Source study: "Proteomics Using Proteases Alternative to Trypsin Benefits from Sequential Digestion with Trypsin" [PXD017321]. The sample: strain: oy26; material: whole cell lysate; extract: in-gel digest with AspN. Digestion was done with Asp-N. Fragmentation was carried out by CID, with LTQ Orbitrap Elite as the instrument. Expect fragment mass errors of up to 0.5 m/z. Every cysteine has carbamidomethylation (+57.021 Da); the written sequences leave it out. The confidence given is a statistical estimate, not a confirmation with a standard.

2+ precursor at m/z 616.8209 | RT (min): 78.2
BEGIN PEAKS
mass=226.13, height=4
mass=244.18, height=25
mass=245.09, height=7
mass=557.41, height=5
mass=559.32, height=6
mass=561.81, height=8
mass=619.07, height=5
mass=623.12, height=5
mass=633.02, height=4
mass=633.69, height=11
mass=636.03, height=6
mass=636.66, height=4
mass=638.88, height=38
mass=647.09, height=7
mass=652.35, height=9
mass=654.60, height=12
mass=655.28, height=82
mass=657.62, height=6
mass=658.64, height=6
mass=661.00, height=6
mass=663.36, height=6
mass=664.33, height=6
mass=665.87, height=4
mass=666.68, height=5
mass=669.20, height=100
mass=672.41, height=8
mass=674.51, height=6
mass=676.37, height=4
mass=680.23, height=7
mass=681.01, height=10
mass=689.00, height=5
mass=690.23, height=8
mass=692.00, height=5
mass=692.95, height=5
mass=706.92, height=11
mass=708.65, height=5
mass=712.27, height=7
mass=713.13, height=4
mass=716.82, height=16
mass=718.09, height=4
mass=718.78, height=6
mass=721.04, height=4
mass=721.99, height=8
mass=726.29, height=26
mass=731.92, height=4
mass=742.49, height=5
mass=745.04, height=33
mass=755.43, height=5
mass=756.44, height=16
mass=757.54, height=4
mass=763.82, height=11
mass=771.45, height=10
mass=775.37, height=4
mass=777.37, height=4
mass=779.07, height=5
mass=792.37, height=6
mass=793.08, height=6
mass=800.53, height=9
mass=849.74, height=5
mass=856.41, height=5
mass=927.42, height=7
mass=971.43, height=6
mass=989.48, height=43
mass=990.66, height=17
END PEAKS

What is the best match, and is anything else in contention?
DMWKLTVDPK (confidence 99%)

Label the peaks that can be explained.
226.13 y2-18, 244.18 y2, 672.41 y6, 674.51 b5, 775.37 b6, 800.53 y7, 856.41 b7-18, 971.43 b8-18, 989.48 b8, 990.66 b8 13C

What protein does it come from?
Argininosuccinate synthase (arg12, O94354), residues 206 to 215.

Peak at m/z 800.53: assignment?
The peak at m/z 800.53 belongs to y7, i.e. the last 7 residues (KLTVDPK), charge 1+.